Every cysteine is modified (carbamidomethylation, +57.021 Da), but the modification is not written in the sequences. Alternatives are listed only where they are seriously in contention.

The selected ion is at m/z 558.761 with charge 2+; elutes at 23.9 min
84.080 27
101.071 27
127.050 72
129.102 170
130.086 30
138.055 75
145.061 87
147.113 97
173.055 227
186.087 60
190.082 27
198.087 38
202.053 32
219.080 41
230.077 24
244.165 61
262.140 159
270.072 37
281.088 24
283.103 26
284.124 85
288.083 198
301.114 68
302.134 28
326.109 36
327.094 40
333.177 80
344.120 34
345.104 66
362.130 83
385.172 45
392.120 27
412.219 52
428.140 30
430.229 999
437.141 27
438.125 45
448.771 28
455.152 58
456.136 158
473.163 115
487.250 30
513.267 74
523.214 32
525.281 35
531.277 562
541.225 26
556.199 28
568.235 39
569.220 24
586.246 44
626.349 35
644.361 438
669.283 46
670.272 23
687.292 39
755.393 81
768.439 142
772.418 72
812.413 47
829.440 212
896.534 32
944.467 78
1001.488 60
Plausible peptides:
#1 N(+0.98)GDGQITPADK | firm
Molecular formula: C45H73N13O20
Theoretical neutral mass: 1115.5095 Da
Matched intensity: 82%
Cleavages seen: 10 of 10
Neutral mass: 1115.507 Da
Order not fixed by the main ion series: none
Identified fragments: y1 at 147.113, y2 at 262.140, y3 at 333.177, y4 at 430.229, y5 at 531.277, y6 at 644.361, y7 at 772.418, y8 at 829.440, y9 at 944.467, y10 at 1001.488, b2 at 173.055, b3 at 288.083, b4 at 345.104, b5 at 473.163, b6 at 586.246, b7 at 687.292, y1-H2O at 129.102, y1-NH3 at 130.086, y4-H2O at 412.219, y5-H2O at 513.267, y6-H2O at 626.349, y7-NH3 at 755.393, y8-NH3 at 812.413, b3-H2O at 270.072, b4-H2O at 327.094, b5-H2O at 455.152, b5-NH3 at 456.136, b6-H2O at 568.235, b6-NH3 at 569.220, b7-H2O at 669.283, b7-NH3 at 670.272, a2 at 145.061, GQ internal at 186.087, GDG internal at 230.077, PAD internal at 284.124, DGQ internal at 301.114, TPAD internal at 385.172, imm. K-NH3 at 84.080, imm. Q at 101.071

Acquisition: The sample analysed here came from Prevotella intermedia ATCC 25611 = DSM 20706. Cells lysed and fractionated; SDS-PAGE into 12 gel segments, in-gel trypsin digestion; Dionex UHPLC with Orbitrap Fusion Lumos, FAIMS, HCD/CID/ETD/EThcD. The sample: strain: ATCC 25611. The peptides result from digestion with trypsin. Analysis was carried out on Orbitrap Fusion Lumos.